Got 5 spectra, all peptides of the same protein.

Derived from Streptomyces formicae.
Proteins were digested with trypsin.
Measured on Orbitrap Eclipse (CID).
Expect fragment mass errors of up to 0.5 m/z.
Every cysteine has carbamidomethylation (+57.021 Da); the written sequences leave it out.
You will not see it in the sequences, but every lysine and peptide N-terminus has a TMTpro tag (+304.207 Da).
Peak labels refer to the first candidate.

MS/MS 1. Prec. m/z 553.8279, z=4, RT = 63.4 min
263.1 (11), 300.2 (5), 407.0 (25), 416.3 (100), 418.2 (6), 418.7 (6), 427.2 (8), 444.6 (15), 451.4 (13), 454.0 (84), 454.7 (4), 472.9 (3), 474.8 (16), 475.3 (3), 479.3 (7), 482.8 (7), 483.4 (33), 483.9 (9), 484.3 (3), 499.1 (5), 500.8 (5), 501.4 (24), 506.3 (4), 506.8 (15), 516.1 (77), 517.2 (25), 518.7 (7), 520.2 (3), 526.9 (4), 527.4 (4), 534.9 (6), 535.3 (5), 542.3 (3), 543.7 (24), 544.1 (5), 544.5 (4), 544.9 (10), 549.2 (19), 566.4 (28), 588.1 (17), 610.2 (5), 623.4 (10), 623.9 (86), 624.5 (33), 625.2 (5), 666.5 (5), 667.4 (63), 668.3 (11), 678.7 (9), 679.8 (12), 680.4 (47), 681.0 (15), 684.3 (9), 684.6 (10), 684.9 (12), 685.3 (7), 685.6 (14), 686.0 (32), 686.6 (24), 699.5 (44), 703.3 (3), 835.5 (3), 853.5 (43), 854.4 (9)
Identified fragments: b6(3+) at 416.3 | b6(2+) at 623.9 | b7(3+) at 454.0 | b8(3+) at 516.1 | y3 at 667.4 | b7(2+) at 680.4 | y4 at 853.5 | b3(2+) at 483.4 | y8(2+) at 624.5 | y2 at 566.4 | b10(3+) at 588.1 | y1 at 451.4 | y3 M+1 at 668.3 | y4 M+1 at 854.4 | y4(2+) at 427.2 | b1 at 418.2 | b4(2+) at 526.9 | y4-18 at 835.5
Sequence: LKDSGHIWTDK
Estimated probability: 0.99

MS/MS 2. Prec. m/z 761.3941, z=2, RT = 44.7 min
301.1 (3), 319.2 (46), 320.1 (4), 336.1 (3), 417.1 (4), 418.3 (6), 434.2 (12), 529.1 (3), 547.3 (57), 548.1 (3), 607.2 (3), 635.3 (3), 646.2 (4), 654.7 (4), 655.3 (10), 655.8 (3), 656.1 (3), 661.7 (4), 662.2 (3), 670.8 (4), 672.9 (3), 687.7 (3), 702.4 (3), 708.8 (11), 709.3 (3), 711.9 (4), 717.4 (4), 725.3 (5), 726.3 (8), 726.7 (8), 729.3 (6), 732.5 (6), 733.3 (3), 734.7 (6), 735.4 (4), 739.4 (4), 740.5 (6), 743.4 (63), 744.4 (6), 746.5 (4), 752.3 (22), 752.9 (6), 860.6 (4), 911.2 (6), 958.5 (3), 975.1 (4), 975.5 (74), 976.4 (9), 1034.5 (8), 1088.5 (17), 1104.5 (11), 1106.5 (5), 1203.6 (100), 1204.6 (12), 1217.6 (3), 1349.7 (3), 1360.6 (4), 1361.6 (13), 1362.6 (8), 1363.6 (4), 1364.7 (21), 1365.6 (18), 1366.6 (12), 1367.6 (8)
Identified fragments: b8 at 1203.6 | y9 or b6 at 975.5 | y5 or b2 at 547.3 | y3 at 319.2 | parent-18(2+) at 752.3 | b7 at 1088.5 | y4 at 434.2 | b8 M+1 at 1204.6 | y10 at 1104.5 | b4 at 732.5 | b1 at 418.3 | b5 at 860.6 | y4-17 at 417.1 | y6 at 662.2 | y3-18 at 301.1
Sequence: LEGQQDIDGSR
Estimated probability: 0.99

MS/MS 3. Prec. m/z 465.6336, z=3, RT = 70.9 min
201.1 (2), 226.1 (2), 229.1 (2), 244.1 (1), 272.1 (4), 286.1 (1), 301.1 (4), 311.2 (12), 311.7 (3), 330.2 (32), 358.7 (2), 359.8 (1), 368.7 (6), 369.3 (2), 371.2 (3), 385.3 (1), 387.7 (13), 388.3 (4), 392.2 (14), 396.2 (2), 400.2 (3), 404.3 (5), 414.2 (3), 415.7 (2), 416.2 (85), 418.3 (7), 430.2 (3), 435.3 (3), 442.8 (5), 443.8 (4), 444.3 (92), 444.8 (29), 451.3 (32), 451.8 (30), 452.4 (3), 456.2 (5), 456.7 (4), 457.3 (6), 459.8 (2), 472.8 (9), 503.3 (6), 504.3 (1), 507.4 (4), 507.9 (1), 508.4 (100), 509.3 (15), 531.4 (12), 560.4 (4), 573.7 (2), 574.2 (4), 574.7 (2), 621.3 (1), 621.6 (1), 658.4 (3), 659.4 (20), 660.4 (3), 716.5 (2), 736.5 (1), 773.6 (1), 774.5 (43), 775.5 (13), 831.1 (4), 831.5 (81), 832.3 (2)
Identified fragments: y2 at 508.4 | b6(2+) at 444.3 | b5 at 774.5 | y1 at 451.3 | b4(2+) at 330.2 | b4 at 659.4 | y2 M+1 at 509.3 | b5 M+1 at 775.5 | b5(2+) at 387.7 | y3(2+) at 311.2 | b7(2+) at 472.8 | y5(2+) at 418.3 | b2 at 503.3 | y4(2+) at 368.7 | b1 at 404.3 | b3 at 560.4 | b4 M+1 at 660.4 | y4 at 736.5 | b2 M+1 at 504.3
Sequence: VVGVDLGK
Estimated probability: 0.99

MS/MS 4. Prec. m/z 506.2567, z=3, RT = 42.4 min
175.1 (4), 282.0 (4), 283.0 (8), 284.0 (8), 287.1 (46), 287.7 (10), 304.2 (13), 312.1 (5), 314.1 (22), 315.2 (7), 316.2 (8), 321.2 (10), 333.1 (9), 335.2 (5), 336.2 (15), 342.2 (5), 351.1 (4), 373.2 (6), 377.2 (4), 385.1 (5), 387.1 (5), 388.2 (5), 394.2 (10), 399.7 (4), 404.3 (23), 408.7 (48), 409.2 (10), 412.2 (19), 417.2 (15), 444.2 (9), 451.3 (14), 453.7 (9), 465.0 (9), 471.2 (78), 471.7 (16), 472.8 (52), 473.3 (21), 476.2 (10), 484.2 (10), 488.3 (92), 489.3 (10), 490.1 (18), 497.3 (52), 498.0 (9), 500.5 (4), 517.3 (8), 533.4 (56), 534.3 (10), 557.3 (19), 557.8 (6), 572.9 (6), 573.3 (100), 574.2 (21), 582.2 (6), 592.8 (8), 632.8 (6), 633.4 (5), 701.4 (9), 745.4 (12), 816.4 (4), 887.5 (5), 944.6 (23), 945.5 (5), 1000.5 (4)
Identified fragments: y5 at 573.3 | b2 at 533.4 | b6(2+) at 472.8 | b5(2+) at 408.7 | y5(2+) at 287.1 | b6 at 944.6 | y5 M+1 at 574.2 | y2 at 304.2 | b4 at 745.4 | b2 M+1 at 534.3 | y4 at 476.2 | y6 at 701.4 | y8(2+) at 444.2 | b6 M+1 at 945.5 | y6-18(2+) at 342.2 | y8 at 887.5 | b5 at 816.4 | y6(2+) at 351.1 | y1 at 175.1
Sequence: EVPDAQPDGER
Estimated probability: 0.98

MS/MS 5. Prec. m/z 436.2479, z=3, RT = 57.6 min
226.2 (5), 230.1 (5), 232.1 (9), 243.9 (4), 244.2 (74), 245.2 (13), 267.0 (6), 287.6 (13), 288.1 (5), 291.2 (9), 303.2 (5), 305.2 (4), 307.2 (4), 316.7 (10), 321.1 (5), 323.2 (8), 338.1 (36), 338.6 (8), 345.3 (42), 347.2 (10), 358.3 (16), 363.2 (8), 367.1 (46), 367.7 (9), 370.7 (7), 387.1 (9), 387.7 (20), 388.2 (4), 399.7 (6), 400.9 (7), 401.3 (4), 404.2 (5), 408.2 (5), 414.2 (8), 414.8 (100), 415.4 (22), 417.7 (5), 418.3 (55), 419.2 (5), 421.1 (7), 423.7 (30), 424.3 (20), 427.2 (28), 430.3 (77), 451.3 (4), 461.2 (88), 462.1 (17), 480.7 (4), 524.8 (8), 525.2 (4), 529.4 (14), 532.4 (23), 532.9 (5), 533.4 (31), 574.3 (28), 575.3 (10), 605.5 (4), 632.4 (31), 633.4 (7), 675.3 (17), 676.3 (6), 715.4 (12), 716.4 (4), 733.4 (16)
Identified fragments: b5-18(2+) at 414.8 | y4 at 461.2 | parent-18(3+) at 430.3 | b4(2+) at 367.1 | y6(2+) at 338.1 | b3 at 632.4 | b2 at 533.4 | b5(2+) at 423.7 | y5 at 574.3 | y7(2+) at 387.7 | y6 at 675.3 | y4 M+1 at 462.1 | b4 at 733.4 | b4-18(2+) at 358.3 | b7-18(2+) at 529.4 | y5(2+) at 287.6 | b4-18 at 715.4 | y5 M+1 at 575.3 | y3 at 347.2 | y2 at 232.1 | b3 M+1 at 633.4 | y6 M+1 at 676.3 | b1 at 404.2 | b4-18 M+1 at 716.4
Sequence: VEVTLNDGR
Estimated probability: 0.99

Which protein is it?
Dihydrolipoamide dehydrogenase (KY5_5052, A0A291QE33).

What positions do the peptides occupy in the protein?
VVGVDLGK (87-94), LEGQQDIDGSR (128-138), EVPDAQPDGER (167-177), VEVTLNDGR (265-273), LKDSGHIWTDK (302-312).

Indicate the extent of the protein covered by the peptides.
10%, that is 50 of 482 residues.